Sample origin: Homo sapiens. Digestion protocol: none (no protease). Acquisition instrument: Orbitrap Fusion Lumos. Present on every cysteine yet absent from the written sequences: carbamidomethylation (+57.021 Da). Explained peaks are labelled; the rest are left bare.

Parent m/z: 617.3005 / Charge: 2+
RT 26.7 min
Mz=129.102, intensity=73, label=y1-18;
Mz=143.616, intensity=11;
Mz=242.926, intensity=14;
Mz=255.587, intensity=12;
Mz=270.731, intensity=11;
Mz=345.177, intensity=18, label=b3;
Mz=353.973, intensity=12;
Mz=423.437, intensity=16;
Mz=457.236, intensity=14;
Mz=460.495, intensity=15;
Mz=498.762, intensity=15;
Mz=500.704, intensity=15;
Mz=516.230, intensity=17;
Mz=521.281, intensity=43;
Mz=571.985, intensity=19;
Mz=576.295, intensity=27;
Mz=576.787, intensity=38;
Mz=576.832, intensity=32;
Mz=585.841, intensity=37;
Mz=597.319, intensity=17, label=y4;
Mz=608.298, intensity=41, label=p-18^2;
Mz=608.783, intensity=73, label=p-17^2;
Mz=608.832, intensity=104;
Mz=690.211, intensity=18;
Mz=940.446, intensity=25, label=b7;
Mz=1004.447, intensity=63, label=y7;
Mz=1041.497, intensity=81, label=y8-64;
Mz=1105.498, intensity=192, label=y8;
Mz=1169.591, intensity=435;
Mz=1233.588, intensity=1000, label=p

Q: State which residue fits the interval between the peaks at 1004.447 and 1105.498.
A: The distance between the peaks is 101.051, which fits the residue mass of threonine (T), 101.048.

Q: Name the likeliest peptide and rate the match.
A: KTDEYFRM[Oxidation]K (confidence 0.99)

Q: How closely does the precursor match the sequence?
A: Against the calculated m/z of 617.3003, the error is +0.4 ppm.

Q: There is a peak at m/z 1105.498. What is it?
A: Peak m/z 1105.498 -> y8: the last 8 residues (TDEYFRMK), charge 1+.